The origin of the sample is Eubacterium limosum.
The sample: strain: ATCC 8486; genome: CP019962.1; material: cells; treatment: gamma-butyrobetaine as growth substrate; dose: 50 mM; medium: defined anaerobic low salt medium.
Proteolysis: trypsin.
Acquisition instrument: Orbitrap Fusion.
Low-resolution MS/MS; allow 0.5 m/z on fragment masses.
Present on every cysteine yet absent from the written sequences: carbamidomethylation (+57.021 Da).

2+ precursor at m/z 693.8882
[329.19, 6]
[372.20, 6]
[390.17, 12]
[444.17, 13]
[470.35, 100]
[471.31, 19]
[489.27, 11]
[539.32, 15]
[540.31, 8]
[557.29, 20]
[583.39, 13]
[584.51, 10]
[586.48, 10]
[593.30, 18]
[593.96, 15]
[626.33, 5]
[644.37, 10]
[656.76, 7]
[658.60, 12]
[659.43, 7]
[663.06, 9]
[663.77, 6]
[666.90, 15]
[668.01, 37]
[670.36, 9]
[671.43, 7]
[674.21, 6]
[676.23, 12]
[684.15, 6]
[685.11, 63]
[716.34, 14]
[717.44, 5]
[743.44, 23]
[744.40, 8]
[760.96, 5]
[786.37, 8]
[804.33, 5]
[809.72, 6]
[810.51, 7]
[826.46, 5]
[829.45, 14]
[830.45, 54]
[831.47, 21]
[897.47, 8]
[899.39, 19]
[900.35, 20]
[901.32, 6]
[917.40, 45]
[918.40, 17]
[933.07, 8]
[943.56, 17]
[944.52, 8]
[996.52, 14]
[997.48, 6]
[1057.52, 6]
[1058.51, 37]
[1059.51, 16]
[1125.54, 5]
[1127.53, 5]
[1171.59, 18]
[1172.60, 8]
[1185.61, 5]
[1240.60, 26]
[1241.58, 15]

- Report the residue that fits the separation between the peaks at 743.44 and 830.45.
  The spacing of 87.01 matches serine (S), whose residue mass is 87.03.

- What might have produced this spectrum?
  - NTLDLSCIPLLK | 99%

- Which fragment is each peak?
  b3: 329.19
y6^2: 372.20
b4: 444.17
y4: 470.35
y4+i: 471.31
b5-H2O: 539.32
b5: 557.29
y5: 583.39
y10^2: 586.48
b6-H2O: 626.33
b6: 644.37
parent-H2O^2: 685.11
y6: 743.44
y6+i: 744.40
b7-H2O: 786.37
b7: 804.33
y7: 830.45
y7+i: 831.47
b8-H2O: 899.39
b8-NH3: 900.35
b8-NH3+i: 901.32
b8: 917.40
b8+i: 918.40
y8: 943.56
y8+i: 944.52
b9-H2O: 996.52
y9: 1058.51
y9+i: 1059.51
b10: 1127.53
y10: 1171.59
y10+i: 1172.60
b11: 1240.60
b11+i: 1241.58

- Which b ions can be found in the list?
  b3, b4, b5, b6, b7, b8, b10 and b11.